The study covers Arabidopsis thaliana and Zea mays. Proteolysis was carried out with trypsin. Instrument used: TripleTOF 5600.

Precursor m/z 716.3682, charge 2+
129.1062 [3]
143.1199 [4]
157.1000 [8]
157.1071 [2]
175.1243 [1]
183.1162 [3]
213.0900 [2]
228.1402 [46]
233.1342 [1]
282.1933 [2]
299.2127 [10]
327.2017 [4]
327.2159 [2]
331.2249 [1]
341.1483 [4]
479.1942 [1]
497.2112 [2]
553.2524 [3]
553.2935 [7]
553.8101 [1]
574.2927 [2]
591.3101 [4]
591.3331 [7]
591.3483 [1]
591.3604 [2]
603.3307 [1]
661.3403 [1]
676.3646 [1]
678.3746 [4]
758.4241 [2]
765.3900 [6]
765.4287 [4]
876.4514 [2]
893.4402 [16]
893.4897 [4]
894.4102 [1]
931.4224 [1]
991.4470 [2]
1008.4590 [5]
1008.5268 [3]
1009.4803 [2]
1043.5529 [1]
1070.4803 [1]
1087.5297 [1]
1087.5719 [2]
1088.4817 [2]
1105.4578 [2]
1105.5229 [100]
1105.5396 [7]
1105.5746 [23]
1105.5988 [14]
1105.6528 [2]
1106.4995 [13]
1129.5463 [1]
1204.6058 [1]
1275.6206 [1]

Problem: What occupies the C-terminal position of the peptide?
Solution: R (arginine).

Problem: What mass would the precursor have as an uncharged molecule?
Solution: The value is 1430.722 Da, the product of (m/z − 1.00728) and 2.

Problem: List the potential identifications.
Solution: GVAVPDQSSPYGVR
Confidence: confident, 99%
Also possible: none

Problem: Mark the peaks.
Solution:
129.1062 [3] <a2>
143.1199 [4] <n/a>
157.1000 [8] <b2>
157.1071 [2] <y1-H2O>
175.1243 [1] <y1>
183.1162 [3] <n/a>
213.0900 [2] <internal PD>
228.1402 [46] <b3>
233.1342 [1] <n/a>
282.1933 [2] <n/a>
299.2127 [10] <a4>
327.2017 [4] <b4>
327.2159 [2] <n/a>
331.2249 [1] <n/a>
341.1483 [4] <internal PDQ>
479.1942 [1] <n/a>
497.2112 [2] <n/a>
553.2524 [3] <y10 2+>
553.2935 [7] <n/a>
553.8101 [1] <n/a>
574.2927 [2] <y5-NH3>
591.3101 [4] <n/a>
591.3331 [7] <y5>
591.3483 [1] <n/a>
591.3604 [2] <n/a>
603.3307 [1] <n/a>
661.3403 [1] <y6-NH3>
676.3646 [1] <n/a>
678.3746 [4] <y6>
758.4241 [2] <n/a>
765.3900 [6] <y7>
765.4287 [4] <n/a>
876.4514 [2] <y8-NH3>
893.4402 [16] <y8>
893.4897 [4] <n/a>
894.4102 [1] <n/a>
931.4224 [1] <n/a>
991.4470 [2] <y9-NH3>
1008.4590 [5] <y9>
1008.5268 [3] <n/a>
1009.4803 [2] <n/a>
1043.5529 [1] <n/a>
1070.4803 [1] <n/a>
1087.5297 [1] <y10-H2O>
1087.5719 [2] <n/a>
1088.4817 [2] <y10-NH3>
1105.4578 [2] <n/a>
1105.5229 [100] <y10>
1105.5396 [7] <n/a>
1105.5746 [23] <n/a>
1105.5988 [14] <n/a>
1105.6528 [2] <n/a>
1106.4995 [13] <n/a>
1129.5463 [1] <n/a>
1204.6058 [1] <y11>
1275.6206 [1] <y12>

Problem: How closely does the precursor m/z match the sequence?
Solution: A theoretical m/z of 716.3650 puts the error at +4.5 ppm.

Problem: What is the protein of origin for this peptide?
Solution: Lipoxygenase (Os03g0700700_4, A0A8J8YAR7, Zea mays), residues 627 to 640; it is shared, with other genes numbering 8.